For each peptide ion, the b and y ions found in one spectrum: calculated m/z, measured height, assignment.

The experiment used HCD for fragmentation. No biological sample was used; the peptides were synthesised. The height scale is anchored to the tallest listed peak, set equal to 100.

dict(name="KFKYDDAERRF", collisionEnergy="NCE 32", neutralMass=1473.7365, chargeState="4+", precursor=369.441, mass=[166.09,239.65,276.17,304.17,322.19,333.16,339.69,397.20,400.53,449.55,454.71,478.29,536.25,600.29], h=[5,13,10,4,4,2,47,50,5,3,33,2,100,40], assignment=["y1","y3²⁺","b2","y4²⁺","y2","b8³⁺","y5²⁺","y6²⁺","y9³⁺","y10³⁺","y7²⁺","y3","y8²⁺","y9²⁺"])

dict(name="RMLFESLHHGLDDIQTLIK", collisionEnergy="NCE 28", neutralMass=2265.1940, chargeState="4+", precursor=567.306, mass=[147.11,201.12,260.20,288.15,301.70,358.24,373.28,401.23,403.54,474.33,479.57,517.92,530.63,548.30,555.61,576.29,598.30,602.39,604.80,626.85,631.98,661.35,669.68,677.34,695.38,704.04,715.47,718.86,751.92,764.38,776.37,795.44,830.50,832.91,859.96,877.46,896.94,945.53,947.47,1014.52], h=[14,6,11,1,4,3,6,13,1,29,14,49,2,14,4,7,4,43,12,1,3,7,1,7,6,2,6,9,4,5,100,11,6,16,4,2,3,5,2,5], assignment=["y1","b3²⁺","y2","b2","y5²⁺","y6²⁺","y3","b3","b10³⁺","y4","b12³⁺","b13³⁺","y14³⁺","b4","b14³⁺","b9²⁺","b15³⁺","y5","b10²⁺","y11²⁺","b16³⁺","b11²⁺","b17³⁺","b5","y12²⁺","y18³⁺","y6","b12²⁺","y13²⁺","b6","b13²⁺","y14²⁺","y7","b14²⁺","y15²⁺","b7","b15²⁺","y8","b16²⁺","b8"])

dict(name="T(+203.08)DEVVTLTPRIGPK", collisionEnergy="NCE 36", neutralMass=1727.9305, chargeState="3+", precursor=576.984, mass=[147.11,244.17,491.81,541.34,667.42,768.47,881.56,982.60,1081.67,1180.74,1309.78], h=[19,5,7,7,56,26,30,100,80,25,19], assignment=["y1","y2","y9²⁺","y10²⁺","y6","y7","y8","y9","y10","y11","y12"])

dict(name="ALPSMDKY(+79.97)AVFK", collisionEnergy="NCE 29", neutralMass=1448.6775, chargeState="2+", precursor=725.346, mass=[147.11,185.13,294.18,541.24,584.76,633.29,689.83,707.32,835.41,950.44,1057.44,1081.48,1156.51,1168.51,1265.56,1303.58], h=[5,2,6,2,4,100,4,3,3,3,2,3,4,4,10,2], assignment=["y1","b2","y2","y8²⁺","y9²⁺","y10²⁺","y11²⁺","y5","y6","y7","b9","y8","b10","y9","y10","b11"])